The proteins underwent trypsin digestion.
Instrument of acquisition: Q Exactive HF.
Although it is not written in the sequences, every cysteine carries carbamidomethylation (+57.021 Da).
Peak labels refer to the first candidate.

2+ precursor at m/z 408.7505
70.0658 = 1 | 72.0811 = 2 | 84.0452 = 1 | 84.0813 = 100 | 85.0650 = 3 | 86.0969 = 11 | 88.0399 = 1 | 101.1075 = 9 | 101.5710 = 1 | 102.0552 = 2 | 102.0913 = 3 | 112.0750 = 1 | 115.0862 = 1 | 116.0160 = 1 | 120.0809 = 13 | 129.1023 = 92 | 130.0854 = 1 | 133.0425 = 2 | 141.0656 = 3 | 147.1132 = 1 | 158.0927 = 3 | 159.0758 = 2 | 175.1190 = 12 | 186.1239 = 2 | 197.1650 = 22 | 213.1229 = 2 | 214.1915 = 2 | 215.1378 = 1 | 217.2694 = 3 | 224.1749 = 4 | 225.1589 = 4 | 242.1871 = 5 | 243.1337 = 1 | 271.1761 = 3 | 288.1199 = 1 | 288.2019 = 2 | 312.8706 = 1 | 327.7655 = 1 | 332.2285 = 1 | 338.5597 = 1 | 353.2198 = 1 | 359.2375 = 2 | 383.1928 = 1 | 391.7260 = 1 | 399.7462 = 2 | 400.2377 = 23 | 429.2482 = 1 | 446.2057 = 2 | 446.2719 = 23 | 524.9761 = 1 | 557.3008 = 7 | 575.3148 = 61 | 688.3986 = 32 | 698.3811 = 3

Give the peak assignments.
Imm-E-18 (84.0452) | Imm-K-17 (84.0813) | Imm-L/I (86.0969) | a1 (101.1075) | Imm-E (102.0552) | int SA-18 (141.0656) | y1-17 (158.0927) | int SA (159.0758) | y1 (175.1190) | a2 (214.1915) | int IE-28 (215.1378) | b2-18 (224.1749) | b2-17 (225.1589) | b2 (242.1871) | int IE (243.1337) | y2-17 (271.1761) | int ESA (288.1199) | y2 (288.2019) | b3-18 (353.2198) | y3 (359.2375) | p-18^2 (399.7462) | p-17^2 (400.2377) | y4-17 (429.2482) | y4 (446.2719) | y5-18 (557.3008) | y5 (575.3148) | y6 (688.3986)

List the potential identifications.
KIESALR (almost certain)